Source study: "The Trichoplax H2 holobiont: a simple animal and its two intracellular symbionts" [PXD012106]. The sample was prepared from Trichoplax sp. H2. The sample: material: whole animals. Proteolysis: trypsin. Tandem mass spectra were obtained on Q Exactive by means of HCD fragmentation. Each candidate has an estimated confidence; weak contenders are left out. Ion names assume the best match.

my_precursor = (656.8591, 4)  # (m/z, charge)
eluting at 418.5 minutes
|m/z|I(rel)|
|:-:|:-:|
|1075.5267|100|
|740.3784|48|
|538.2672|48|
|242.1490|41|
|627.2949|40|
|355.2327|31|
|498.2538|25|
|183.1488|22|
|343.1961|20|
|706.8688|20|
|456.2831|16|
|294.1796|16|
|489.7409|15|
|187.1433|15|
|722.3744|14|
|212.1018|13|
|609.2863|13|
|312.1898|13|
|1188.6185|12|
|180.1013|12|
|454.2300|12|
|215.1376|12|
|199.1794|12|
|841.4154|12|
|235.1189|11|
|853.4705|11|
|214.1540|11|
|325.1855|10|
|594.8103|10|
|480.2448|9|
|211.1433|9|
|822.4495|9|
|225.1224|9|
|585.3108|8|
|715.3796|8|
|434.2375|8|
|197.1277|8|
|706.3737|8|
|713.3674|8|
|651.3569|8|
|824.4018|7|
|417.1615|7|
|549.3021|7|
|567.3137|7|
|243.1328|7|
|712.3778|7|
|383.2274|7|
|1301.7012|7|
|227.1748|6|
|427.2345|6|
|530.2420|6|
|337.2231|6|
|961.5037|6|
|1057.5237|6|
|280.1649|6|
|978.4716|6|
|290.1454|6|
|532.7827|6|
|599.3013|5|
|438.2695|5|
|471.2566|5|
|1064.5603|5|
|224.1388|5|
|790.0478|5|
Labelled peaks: a2 = 183.1488, int. LT-CO = 187.1433, int. LT-H2O = 197.1277, int. II-CO = 199.1794, b2 = 211.1433, int. IQ-CO = 214.1540, int. LT = 215.1376, int. EI-H2O = 225.1224, int. II = 227.1748, int. PH = 235.1189, int. IQ = 242.1490, int. EI = 243.1328, y2 = 294.1796, b3 = 312.1898, int. IQT-H2O = 325.1855, int. IQT = 343.1961, a4 = 355.2327, b4 = 383.2274, int. TADE = 417.1615, int. IIQT = 456.2831, int. QTLQ = 471.2566, b5-H2O = 480.2448, y8^2 = 489.7409, b5 = 498.2538, y9^2 = 538.2672, y10^2 = 594.8103, a6 = 599.3013, b6-H2O = 609.2863, b6 = 627.2949, y11^2 = 651.3569, y12-H2O^2 = 706.3737, y12-NH3^2 = 706.8688, y6 = 713.3674, y12^2 = 715.3796, b7-H2O = 722.3744, b7 = 740.3784, y14^2 = 822.4495, y7 = 841.4154, b8 = 853.4705, y8 = 978.4716, y9-H2O = 1057.5237, b10-H2O = 1064.5603, y9 = 1075.5267, y10 = 1188.6185, y11 = 1301.7012
Candidate sequences:
* PLTADEIIQTLQLIPHQQGSFFK (0.99)
Elemental formula: C121H190N30O35 | Monoisotopic mass: 2623.4010 Da | Precursor error: +2.4 ppm | Explained intensity: 84% | Bond coverage: 16 of 22 | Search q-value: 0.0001 | Precursor neutral mass: 2623.407 Da | Residues whose order the peaks leave open: P1-L2, T10-L11, Q18-F21, F22-K23